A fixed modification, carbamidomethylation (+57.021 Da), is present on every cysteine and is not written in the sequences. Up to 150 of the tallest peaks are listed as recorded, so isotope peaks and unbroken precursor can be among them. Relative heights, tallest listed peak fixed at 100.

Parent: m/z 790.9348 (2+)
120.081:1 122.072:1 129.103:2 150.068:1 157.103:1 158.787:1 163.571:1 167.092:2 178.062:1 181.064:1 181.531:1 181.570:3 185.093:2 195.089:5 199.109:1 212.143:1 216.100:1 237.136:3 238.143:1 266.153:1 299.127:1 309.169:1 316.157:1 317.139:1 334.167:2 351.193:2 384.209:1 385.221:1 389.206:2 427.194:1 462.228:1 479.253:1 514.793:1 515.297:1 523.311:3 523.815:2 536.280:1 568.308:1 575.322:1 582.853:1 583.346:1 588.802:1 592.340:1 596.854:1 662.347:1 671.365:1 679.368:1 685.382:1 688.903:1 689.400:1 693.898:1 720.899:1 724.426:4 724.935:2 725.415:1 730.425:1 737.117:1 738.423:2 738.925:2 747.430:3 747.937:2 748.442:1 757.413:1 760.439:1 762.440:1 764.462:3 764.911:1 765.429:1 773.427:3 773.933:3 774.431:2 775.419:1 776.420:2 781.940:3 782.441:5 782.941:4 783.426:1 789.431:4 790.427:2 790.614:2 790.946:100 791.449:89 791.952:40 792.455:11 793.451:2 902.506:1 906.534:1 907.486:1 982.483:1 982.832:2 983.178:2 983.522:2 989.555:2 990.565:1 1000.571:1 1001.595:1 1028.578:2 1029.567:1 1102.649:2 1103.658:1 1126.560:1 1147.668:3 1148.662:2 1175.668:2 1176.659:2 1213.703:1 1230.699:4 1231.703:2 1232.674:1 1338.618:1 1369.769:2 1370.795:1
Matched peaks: y4 = 389.206, y5 +F = 536.280, y8 +LPR = 902.506, y9 +S = 989.555, y10 +L = 1102.649, y11 +Q = 1230.699, y12++ +R = 693.898, y13++ +H = 762.440, b2 +GH = 195.089, b3 +R = 351.193, b4 +Q = 479.253, b5 +L = 592.340, b6 +S = 679.368, b9++ +LPR = 523.311, b10++ +F = 596.854, b13++ +PSV = 738.423, y12-NH3 = 1369.769, y12-NH3++ = 685.382, b3-NH3 = 334.167, b4-NH3 = 462.228, b5-NH3 = 575.322, b6-NH3 = 662.347, b7-NH3 = 775.419, b9-NH3 = 1028.578, b9-NH3++ = 514.793, b10-NH3 = 1175.668, a2 = 167.092, precursor-H2O++ = 781.940, precursor-NH3++ = 782.441, precursor++ = 790.946, immonium F = 120.081, b9-NH3++ isotope = 515.297, b9++ isotope = 523.815, b13++ isotope = 738.925, precursor-NH3++ isotope = 782.941, precursor++ isotope = 791.449, precursor++ 2nd isotope = 791.952, precursor++ 3rd isotope = 792.455, y9 isotope = 990.565, y10 isotope = 1103.658, y11 isotope = 1231.703
Candidates:
1) GHRQLSLPRFPSVS: 99%
Error: -2.1 ppm
Share of listed intensity explained: 77%
Backbone bonds with an ion: 9 of 13
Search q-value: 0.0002
Protein match: Proline-rich protein 4 (PRR4, Q16378)
Neutral mass: 1579.855 Da
Order not shown by the fragments: L7-R9, P11-V13

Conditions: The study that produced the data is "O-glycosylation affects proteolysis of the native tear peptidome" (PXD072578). The sample comes from Homo sapiens. Sample conditions: material: tear fluid; extract: endogenous peptides (10 kDa filtrate). Data were acquired on peptides that had not been treated with a protease. Instrument: Orbitrap Eclipse; fragmentation: HCD.